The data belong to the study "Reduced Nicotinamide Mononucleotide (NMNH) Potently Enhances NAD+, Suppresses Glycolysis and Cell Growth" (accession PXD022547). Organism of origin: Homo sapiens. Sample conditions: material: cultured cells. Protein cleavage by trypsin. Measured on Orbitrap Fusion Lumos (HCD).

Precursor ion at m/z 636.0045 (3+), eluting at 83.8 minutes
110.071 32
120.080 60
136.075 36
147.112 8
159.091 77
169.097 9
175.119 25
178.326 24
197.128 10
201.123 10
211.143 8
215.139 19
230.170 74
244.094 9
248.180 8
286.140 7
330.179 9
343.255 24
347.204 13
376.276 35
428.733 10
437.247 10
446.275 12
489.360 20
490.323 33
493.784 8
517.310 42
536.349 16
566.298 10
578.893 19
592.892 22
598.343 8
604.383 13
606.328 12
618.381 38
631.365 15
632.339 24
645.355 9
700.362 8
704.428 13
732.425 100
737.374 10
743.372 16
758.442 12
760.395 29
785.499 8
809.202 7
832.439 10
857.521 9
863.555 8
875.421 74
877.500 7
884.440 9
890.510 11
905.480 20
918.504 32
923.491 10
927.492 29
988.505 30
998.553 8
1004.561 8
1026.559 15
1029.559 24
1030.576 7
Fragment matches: y_1 at 175.119, y_3 at 347.204, y_4 at 446.275, y_5 at 517.310, y_6 at 632.339, y_7 at 760.395, y_8 at 875.421, y_9 at 988.505, b_1 at 343.255, b_2 at 490.323, b_3 at 618.381, b_4 at 732.425, b_5 at 918.504, y_3-NH3 at 330.179, y_7-NH3 at 743.372, a_4 at 704.428, a_5 at 890.510, internal VT at 201.123, internal DQ at 244.094, internal DAV at 286.140, immonium F at 120.080, immonium W at 159.091, whole tag at 230.170
Candidates:
#1 (+229.16)-LFQNWLDQDAVTAR	99%
Theoretical neutral mass: 1904.9948 Da; Precursor mass error: -1.6 ppm; Intensity explained: 57%; Bonds covered: 12 of 13; Protein: Leucine-rich repeat-containing protein 41 (LRRC41, Q15345); Species: Homo sapiens; Neutral mass: 1904.992 Da